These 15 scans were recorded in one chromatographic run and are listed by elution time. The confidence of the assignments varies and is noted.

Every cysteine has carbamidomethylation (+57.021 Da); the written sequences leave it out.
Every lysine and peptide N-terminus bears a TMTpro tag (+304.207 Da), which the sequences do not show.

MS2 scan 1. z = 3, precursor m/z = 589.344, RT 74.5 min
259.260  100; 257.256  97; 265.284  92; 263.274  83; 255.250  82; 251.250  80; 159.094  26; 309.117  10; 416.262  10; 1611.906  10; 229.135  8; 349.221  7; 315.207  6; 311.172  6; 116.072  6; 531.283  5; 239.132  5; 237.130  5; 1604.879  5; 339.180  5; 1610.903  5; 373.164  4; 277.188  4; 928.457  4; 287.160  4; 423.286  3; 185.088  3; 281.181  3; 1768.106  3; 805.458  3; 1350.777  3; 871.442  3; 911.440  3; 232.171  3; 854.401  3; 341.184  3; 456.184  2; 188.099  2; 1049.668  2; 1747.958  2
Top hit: TKGPGWDLQR, probability 90%
Peak identities: imm W = 159.094; y_3 = 416.262; y_4 = 531.283; y_7-NH3 = 854.401; y_7 = 871.442; y_8-NH3 = 911.440; y_8 = 928.457; b_5 = 1049.668; b_7 = 1350.777

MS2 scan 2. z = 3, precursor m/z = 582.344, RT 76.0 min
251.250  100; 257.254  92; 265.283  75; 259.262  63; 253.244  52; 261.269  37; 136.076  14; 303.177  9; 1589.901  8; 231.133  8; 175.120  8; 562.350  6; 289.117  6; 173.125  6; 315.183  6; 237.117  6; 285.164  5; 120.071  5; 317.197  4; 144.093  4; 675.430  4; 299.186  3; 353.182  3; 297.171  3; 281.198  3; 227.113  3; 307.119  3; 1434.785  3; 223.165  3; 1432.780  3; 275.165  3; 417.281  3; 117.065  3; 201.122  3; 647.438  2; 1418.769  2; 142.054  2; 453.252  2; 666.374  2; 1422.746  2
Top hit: SLGLYGKDQR, probability 90%
Peak identities: imm Y = 136.076; y_1 = 175.120; y_2 = 303.177; b_3 = 562.350; a_4 = 647.438; b_4 = 675.430

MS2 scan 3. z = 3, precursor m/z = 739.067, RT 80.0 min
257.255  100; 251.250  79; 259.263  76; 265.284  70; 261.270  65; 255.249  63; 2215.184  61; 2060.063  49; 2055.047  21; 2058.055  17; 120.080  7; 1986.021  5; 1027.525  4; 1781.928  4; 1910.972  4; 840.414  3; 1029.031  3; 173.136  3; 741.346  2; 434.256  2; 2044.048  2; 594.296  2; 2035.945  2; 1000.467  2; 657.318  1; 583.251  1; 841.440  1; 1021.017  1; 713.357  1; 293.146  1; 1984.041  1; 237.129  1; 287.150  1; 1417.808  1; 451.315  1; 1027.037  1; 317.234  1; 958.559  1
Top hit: ECFVCTACKK, probability 90%
Peak identities: imm F = 120.080; b_1 = 434.256; y_1 = 451.315; b_2 = 594.296; a_3 = 713.357; b_3 = 741.346; b_4 = 840.414; b_5 = 1000.467; y_9 = 1781.928; precursor = 2215.184

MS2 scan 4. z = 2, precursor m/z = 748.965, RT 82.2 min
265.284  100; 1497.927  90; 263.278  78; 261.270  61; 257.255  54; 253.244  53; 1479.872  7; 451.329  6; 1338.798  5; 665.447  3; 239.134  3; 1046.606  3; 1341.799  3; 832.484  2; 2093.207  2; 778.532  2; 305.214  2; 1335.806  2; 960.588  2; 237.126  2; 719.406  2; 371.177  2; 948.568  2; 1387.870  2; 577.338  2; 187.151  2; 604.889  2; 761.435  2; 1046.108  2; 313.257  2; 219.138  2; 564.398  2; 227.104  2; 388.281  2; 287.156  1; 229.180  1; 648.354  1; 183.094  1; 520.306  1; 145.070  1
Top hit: QSQALTLK, probability 90%
Peak identities: tag ion = 305.214; b_2 = 520.306; y_2 = 564.398; b_3 = 648.354; y_3 = 665.447; b_4 = 719.406; y_4 = 778.532; b_5 = 832.484; y_6-NH3 = 960.588; b_7 = 1046.606

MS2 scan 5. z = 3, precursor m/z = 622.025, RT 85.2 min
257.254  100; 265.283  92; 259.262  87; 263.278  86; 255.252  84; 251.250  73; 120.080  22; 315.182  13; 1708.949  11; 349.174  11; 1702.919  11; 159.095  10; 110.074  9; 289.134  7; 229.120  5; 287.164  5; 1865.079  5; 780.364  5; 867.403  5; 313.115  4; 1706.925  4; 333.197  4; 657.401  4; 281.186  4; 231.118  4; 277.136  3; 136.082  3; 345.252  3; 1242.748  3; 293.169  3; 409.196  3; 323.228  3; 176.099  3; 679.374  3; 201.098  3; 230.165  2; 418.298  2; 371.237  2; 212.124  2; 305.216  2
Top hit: KLFSGATMASSR, probability 90%
Peak identities: imm F = 120.080; tag ion = 305.216; b_7(2+) = 657.401; y_8 = 780.364; y_9 = 867.403

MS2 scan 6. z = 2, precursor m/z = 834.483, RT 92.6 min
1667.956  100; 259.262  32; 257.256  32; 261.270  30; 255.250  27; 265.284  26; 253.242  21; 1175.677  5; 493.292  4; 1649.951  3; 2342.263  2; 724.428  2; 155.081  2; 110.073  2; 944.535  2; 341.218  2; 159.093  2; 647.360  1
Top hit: STPGPTVSWK, probability 90%
Peak identities: imm W = 159.093; b_2 = 493.292; b_4 = 647.360; y_3 = 724.428; b_7 = 944.535; y_8 = 1175.677; precursor = 1667.956

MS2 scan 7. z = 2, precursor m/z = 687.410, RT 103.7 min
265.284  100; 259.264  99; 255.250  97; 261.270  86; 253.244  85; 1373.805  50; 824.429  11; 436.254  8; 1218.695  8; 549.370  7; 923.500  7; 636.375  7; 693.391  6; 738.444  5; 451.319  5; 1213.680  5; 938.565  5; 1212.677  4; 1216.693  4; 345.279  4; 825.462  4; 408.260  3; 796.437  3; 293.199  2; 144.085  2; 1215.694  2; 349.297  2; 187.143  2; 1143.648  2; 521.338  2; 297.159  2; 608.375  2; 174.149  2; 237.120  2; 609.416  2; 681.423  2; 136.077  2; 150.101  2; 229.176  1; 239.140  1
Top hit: MLSGMVK, probability 90%
Peak identities: a_1 = 408.260; b_1 = 436.254; y_1 = 451.319; a_2 = 521.338; a_3 = 608.375; b_3 = 636.375; y_3 = 681.423; b_4 = 693.391; y_4 = 738.444; a_5 = 796.437; b_5 = 824.429; b_6 = 923.500; y_6 = 938.565; precursor = 1373.805

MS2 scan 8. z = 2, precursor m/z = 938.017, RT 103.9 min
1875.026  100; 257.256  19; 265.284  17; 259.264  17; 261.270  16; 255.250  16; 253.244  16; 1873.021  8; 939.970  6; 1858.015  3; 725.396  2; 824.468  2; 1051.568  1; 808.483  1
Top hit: CFIVGADNVGSK, probability 90%
Peak identities: b_3 = 725.396; y_5 = 808.483; b_4 = 824.468; y_8 = 1051.568; precursor = 1875.026

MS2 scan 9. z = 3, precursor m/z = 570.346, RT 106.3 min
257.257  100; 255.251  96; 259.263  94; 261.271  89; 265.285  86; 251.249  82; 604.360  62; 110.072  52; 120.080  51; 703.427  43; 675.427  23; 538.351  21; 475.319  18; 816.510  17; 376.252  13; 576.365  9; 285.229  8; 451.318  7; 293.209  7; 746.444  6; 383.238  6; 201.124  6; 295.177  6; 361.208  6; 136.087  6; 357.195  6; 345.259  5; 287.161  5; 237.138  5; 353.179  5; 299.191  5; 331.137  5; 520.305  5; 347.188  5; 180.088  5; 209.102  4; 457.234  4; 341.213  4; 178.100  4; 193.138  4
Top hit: AVEVLFAHSK, probability 99%
Peak identities: imm H = 110.072; imm F = 120.080; b_1 = 376.252; y_1 = 451.318; b_2 = 475.319; y_2 = 538.351; a_3 = 576.365; b_3 = 604.360; b_4 = 703.427; y_4 = 746.444; b_5 = 816.510

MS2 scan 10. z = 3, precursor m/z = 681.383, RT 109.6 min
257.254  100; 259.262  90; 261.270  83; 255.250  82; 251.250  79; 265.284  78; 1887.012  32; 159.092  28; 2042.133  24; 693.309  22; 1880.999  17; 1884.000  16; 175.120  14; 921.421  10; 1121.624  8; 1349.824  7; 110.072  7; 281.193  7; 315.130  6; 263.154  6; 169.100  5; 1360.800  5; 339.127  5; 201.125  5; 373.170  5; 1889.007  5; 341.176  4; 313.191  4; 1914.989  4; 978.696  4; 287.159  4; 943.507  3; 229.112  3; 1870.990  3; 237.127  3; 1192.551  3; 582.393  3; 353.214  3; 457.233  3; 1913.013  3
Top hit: KLGVDLDACTWR, probability 90%
Peak identities: imm W = 159.092; y_1 = 175.120; y_5 = 693.309; y_7 = 921.421; y_10 = 1192.551; b_7 = 1349.824; precursor = 2042.133

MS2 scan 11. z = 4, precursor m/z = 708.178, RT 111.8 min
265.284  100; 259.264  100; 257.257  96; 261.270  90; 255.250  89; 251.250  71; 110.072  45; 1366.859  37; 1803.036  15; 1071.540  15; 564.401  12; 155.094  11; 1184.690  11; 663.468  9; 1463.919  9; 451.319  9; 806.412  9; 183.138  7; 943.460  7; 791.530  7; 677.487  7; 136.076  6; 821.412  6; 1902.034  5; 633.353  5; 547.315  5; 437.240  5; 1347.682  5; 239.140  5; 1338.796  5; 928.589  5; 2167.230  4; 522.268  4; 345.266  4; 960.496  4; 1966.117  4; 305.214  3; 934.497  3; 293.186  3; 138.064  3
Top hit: AEQMGLKPPLEVHQVLK, probability 99%
Peak identities: imm H = 110.072; tag ion = 305.214; y_1 = 451.319; y_2 = 564.401; b_3 = 633.353; y_3 = 663.468; y_4 = 791.530; b_5 = 821.412; y_5 = 928.589; b_6 = 934.497; b_11 = 1803.036; b_14 = 2167.230

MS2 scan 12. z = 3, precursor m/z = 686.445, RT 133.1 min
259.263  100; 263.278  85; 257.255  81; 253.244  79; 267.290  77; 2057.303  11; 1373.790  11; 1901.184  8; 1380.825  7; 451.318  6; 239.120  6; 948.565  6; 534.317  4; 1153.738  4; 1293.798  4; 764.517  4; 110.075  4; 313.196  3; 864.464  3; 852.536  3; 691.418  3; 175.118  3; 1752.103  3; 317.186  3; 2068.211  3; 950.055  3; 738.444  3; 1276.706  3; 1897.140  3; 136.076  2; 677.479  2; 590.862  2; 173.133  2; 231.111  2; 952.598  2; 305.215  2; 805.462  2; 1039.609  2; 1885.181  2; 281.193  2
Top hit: KDNTLLSLLK, probability 90%
Peak identities: tag ion = 305.215; y_1 = 451.318; b_4(2+) = 534.317; b_5(2+) = 590.862; y_3 = 677.479; b_8-H2O(2+) = 738.444; y_4 = 764.517; b_2 = 852.536; b_3-H2O = 948.565; b_6 = 1293.798; b_7 = 1380.825; precursor = 2057.303

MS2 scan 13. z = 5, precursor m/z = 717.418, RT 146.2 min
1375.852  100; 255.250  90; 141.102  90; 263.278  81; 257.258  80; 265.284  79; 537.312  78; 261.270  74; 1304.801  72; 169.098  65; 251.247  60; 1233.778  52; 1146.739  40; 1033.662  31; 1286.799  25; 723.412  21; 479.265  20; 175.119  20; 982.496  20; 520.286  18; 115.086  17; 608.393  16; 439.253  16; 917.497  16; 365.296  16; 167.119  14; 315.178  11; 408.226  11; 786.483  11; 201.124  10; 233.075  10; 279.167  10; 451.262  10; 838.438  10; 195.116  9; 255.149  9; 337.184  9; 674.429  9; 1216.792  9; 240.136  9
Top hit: KPAAGLSAAPVPPAAAAPLLDLGSDSVPPAPR, probability 90%
Peak identities: y_1 = 175.119; PPAA internal = 337.184; PLLD internal = 439.253; y_5-NH3 = 520.286; y_5 = 537.312; b_7-H2O(2+) = 608.393; y_7 = 723.412; b_11(2+) = 786.483; y_8 = 838.438; y_10 = 982.496; b_5 = 1033.662; b_6 = 1146.739; b_7 = 1233.778; b_8-H2O = 1286.799; b_8 = 1304.801; b_9 = 1375.852

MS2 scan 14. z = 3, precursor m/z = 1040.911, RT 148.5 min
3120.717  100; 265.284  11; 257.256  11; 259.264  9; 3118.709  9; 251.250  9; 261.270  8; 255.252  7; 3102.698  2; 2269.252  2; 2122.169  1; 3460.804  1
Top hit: QLLEQFDKTPWQFPTDSK, probability 60%; something unlisted, probability 40%
Peak identities: precursor = 3120.717

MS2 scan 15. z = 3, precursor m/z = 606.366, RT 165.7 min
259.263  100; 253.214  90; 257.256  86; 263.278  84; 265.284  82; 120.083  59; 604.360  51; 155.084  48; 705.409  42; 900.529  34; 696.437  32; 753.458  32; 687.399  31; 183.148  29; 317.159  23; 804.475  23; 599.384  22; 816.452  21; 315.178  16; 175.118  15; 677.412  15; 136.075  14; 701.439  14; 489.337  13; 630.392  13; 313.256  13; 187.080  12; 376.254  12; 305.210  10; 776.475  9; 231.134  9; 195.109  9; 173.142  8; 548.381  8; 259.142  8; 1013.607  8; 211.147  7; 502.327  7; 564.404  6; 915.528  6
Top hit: ALDTVLFGPPLLTR, probability 99%
Peak identities: imm F = 120.083; y_1 = 175.118; y_2-NH3 = 259.142; b_1 = 376.254; b_2 = 489.337; y_4 = 502.327; y_5 = 599.384; b_3 = 604.360; a_4 = 677.412; b_4-H2O = 687.399; y_6 = 696.437; b_4 = 705.409; y_7 = 753.458; a_5 = 776.475; b_5 = 804.475; y_8 = 900.529; y_9 = 1013.607

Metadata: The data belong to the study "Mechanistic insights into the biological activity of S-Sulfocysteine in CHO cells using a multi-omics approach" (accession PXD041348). Sample species: Cricetulus griseus. The proteins had been digested by trypsin. Analysis was carried out on timsTOF Pro.